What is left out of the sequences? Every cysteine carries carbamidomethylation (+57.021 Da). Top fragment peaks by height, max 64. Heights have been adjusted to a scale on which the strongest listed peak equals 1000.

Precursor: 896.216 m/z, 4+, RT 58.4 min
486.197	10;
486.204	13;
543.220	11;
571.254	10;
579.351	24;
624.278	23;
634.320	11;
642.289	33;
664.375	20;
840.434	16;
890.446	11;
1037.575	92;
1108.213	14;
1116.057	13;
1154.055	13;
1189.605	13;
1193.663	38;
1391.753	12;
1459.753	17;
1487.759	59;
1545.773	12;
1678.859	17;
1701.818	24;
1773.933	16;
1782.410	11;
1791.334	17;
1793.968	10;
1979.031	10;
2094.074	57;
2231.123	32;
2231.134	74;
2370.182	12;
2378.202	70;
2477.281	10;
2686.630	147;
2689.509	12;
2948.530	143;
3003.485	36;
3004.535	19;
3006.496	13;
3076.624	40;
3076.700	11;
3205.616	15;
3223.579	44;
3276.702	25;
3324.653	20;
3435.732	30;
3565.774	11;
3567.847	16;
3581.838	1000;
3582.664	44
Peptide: FGTAEKPINFVFHGGSGSTLEEIREAIDYGVIK
Estimated confidence: good, 90%
Next best: none close
Chemical formula: C163H249N41O50 | Explained intensity: 65% | Cleavages seen: 12 of 32 | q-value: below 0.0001 | Stretches of unproven order: F1-T3, A4-E5, P7-F10, G15-D28, Y29-G30
Peaks accounted for:
  579.351 y5
  2094.074 y20
  2231.134 y21
  2378.202 y22
  1189.605 y22(2+)
  2477.281 y23
  2948.530 y27
  3076.624 y28
  3276.702 y30
  634.320 b6
  1545.773 b14
  3003.485 b28
  3223.579 b30
  1108.213 b31(3+)
  3435.732 b32
  3581.838 precursor

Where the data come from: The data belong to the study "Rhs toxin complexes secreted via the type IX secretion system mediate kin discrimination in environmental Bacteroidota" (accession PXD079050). Organism: Chryseobacterium nematophagum. Experimental condition: material: culture supernatant (secreted proteins); genotype: wild type; time: overnight culture; extract: TCA precipitation. Enzyme used for proteolysis: trypsin. Note that the instrument was timsTOF HT.